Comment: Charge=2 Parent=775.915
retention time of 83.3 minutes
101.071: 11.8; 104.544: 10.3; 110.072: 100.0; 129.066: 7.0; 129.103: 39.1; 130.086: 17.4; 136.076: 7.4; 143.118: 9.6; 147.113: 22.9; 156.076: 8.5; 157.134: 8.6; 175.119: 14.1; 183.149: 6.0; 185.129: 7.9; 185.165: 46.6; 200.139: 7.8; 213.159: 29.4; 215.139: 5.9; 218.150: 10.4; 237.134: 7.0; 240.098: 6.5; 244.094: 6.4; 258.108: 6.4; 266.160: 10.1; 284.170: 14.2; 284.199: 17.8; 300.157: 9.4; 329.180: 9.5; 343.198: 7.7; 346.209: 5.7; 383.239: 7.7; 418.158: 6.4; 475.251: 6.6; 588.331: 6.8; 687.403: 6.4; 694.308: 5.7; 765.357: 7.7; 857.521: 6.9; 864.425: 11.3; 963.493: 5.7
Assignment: LADEQHAVVLEQAK - confident
Elemental formula: C67H111N19O23
Matched intensity: 73%
Backbone bonds with an ion: 10 of 13
Protein: DNA-directed RNA polymerase subunit beta (rpoB, Q7WRD9)
Residues: 1021-1034
Protein's organism: Bordetella bronchiseptica
Order not fixed by the main ion series: L1-A2, E4-H6
Assigned peaks: 147.11: y1 +K, 218.15: y2 +A, 346.21: y3 +Q, 475.25: y4 +E, 588.33: y5 +L, 687.40: y6 +V, 857.52: y8 +AV, 185.13: b2 +LA, 300.16: b3 +D, 694.31: b6 +EQH, 765.36: b7 +A, 864.43: b8 +V, 963.49: b9 +V, 129.10: y1-H2O, 130.09: y1-NH3, 200.14: y2-H2O, 329.18: y3-NH3, 157.13: a2, 185.17: internal-VL-CO, 213.16: internal-VL, 240.10: internal-EQ-H2O, 258.11: internal-EQ, 101.07: imm(Q), 110.07: imm(H)

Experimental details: Sampled organism(s): Bordetella bronchiseptica. Sample conditions: material: cells; medium: Stainer-Scholte medium. The digest was prepared with trypsin. The data come from Q Exactive.